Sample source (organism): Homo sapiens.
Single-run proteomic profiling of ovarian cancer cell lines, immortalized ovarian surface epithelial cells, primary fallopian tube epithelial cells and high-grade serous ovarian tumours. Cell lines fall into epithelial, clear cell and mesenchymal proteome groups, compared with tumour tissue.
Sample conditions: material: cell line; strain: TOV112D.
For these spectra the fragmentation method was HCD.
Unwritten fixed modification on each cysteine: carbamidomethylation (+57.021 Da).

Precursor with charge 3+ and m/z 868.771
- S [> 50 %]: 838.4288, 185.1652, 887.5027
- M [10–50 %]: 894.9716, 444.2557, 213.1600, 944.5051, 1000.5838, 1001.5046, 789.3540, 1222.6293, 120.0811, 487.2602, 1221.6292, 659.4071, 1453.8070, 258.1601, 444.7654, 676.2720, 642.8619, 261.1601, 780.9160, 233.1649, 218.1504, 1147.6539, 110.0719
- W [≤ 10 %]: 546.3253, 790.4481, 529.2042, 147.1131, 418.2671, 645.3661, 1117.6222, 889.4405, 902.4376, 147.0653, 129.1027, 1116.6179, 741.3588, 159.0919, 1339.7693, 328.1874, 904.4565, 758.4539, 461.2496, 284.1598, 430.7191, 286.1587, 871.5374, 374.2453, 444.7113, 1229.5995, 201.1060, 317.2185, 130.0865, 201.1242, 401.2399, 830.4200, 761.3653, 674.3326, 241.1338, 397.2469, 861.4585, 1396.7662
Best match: DEMNVKVLDFEHFLPMLQTVAK
Estimated confidence: probable
Other candidates: nothing close
Elemental formula: C118H186N28O34S2 | Monoisotopic mass: 2603.3128 Da | Explained intensity: 68% | Bond coverage: 15 of 21 | Protein: Myosin light polypeptide 6 (MYL6, P60660) | Protein positions: 58-79 | Precursor neutral mass: 2603.291 Da
Fragment ions:
m/z 147.1131: y1
m/z 218.1504: y2
m/z 317.2185: y3
m/z 418.2671: y4
m/z 546.3253: y5
m/z 659.4071: y6
m/z 790.4481: y7
m/z 887.5027: y8
m/z 444.2557: y8++
m/z 1000.5838: y9
m/z 1147.6539: y10
m/z 642.8619: y11++
m/z 780.9160: y13++
m/z 838.4288: y14++
m/z 894.9716: y15++
m/z 944.5051: y16++
m/z 1229.5995: b21++
m/z 129.1027: y1-H2O
m/z 130.0865: y1-NH3
m/z 201.1242: y2-NH3
m/z 401.2399: y4-NH3
m/z 185.1652: int(VL-CO)
m/z 213.1600: int(VL)
m/z 233.1649: int(FL-CO)
m/z 261.1601: int(FL)
m/z 328.1874: int(VLD)
m/z 529.2042: int(DFEH)
m/z 110.0719: H immonium
m/z 120.0811: F immonium